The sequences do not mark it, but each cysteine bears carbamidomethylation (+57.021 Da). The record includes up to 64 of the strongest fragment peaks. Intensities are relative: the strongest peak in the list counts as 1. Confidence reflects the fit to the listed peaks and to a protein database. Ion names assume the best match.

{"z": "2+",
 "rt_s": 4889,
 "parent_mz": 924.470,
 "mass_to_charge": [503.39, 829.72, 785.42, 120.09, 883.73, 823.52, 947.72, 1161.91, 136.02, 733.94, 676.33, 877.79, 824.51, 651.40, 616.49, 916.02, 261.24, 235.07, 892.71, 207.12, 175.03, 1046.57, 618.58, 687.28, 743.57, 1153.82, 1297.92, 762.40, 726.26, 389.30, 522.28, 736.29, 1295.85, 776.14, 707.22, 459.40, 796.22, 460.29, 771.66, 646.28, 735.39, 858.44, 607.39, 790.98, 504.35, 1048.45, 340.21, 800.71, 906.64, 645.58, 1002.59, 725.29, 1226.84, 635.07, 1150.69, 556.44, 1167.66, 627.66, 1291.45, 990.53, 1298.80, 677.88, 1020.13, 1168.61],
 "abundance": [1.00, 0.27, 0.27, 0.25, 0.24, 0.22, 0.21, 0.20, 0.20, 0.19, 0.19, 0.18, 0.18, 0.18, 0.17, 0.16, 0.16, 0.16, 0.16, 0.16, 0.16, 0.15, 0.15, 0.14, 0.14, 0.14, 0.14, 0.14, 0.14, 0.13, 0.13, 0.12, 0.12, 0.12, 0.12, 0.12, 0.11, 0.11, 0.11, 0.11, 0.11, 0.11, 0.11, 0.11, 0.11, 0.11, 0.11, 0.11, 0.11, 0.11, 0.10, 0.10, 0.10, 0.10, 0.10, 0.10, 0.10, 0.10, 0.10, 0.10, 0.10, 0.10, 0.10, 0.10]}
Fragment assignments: {"503.39": "y5", "120.09": "imm(F)", "947.72": "y9", "1161.91": "y11", "136.02": "imm(Y)", "733.94": "y14++", "616.49": "y6", "235.07": "b2", "207.12": "a2", "687.28": "b6 or y7", "389.30": "y4-NH3", "522.28": "b5-H2O", "504.35": "y5 iso1", "1048.45": "b9", "800.71": "y8"}
Likeliest peptide: AYFSAM[Oxidation]TIM[Oxidation]IAIPTGTK (confidence 99%)
Modified residues: oxidation on M6 and oxidation on M9
Chemical formula: C83H134N18O25S2
Calculated mass: 1846.9209 Da
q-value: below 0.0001
Source protein: Cytochrome b (TGME49_255060, S8EMS9)
Position in protein: 16-32

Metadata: The analysed material came from Toxoplasma gondii. The protease here was trypsin. Measurements were performed with Orbitrap Eclipse as the instrument. Fragment tolerance: 0.5 m/z.